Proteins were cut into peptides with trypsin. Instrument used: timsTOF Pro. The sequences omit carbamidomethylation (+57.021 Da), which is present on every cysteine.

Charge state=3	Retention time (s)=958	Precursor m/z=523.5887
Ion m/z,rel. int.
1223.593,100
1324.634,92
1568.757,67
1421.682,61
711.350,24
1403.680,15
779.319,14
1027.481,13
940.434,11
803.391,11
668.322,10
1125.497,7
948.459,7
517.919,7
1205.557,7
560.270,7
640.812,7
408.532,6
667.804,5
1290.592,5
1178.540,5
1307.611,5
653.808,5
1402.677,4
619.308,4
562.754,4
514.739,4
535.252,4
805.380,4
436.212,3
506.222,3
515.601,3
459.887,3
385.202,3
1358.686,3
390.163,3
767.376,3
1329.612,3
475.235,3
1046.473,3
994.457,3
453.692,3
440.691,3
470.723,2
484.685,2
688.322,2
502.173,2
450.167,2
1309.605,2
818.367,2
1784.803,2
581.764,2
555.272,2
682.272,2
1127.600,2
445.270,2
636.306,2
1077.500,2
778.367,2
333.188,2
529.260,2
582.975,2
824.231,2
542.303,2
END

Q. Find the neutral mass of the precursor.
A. M = (m/z − 1.00728) × 3 = 1567.744 Da.

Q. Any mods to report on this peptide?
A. Nope.

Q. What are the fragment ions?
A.
| m/z | ion |
|---|---|
| 445.270 | y4 |
| 803.391 | y7 +NED |
| 940.434 | y8 +H |
| 470.723 | y8++ |
| 1027.481 | y9 +S |
| 1223.593 | y11 +PV |
| 1324.634 | y12 +T |
| 1421.682 | y13 +P |
| 711.350 | y13++ |
| 542.303 | b5 |
| 562.754 | b10++ |
| 619.308 | b11++ +L |
| 555.272 | y10-NH3++ |
| 1307.611 | y12-NH3 |
| 653.808 | y12-H2O++ |
| 1403.680 | y13-H2O |
| 1290.592 | b12-H2O |
| 517.919 | parent-NH3+++ |
| 1568.757 | parent |

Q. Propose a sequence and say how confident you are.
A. FPTPVSHNEDLANK
P(correct): 99%

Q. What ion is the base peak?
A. Ion y11 is the peak at m/z 1223.593: the last 11 residues (PVSHNEDLANK), charge 1+.

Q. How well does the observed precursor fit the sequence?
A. Using the theoretical m/z of 523.5950, one obtains an error of -12.0 ppm.